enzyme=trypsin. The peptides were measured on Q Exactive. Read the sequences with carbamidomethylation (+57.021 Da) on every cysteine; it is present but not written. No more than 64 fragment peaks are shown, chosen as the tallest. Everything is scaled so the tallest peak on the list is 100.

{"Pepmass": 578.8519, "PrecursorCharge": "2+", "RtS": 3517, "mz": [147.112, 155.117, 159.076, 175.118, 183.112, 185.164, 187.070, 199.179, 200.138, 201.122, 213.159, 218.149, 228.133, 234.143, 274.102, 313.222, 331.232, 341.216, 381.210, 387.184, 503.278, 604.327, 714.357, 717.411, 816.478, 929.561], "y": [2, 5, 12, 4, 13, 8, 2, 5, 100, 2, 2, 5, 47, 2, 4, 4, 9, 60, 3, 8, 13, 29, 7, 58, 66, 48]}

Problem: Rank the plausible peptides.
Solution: NLLVLTGDIAK, 0.99

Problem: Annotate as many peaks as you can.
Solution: 147.112 [y(1)], 159.076 [int TG], 185.164 [int LV-28], 200.138 [a(2)], 201.122 [y(2)-17], 213.159 [int LV], 218.149 [y(2)], 228.133 [b(2)], 274.102 [int TGD], 313.222 [a(3)], 331.232 [y(3)], 341.216 [b(3)], 387.184 [int LTGD], 503.278 [y(5)], 604.327 [y(6)], 717.411 [y(7)], 816.478 [y(8)], 929.561 [y(9)]

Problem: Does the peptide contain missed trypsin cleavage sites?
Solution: The peptide contains none.

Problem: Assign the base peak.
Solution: m/z 200.138 is assigned as a(2), that is, the first 2 residues (NL), charge 1+, minus CO.

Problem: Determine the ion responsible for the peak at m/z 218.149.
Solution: For m/z 218.149, the assignment is y(2): the last 2 residues (AK), charge 1+.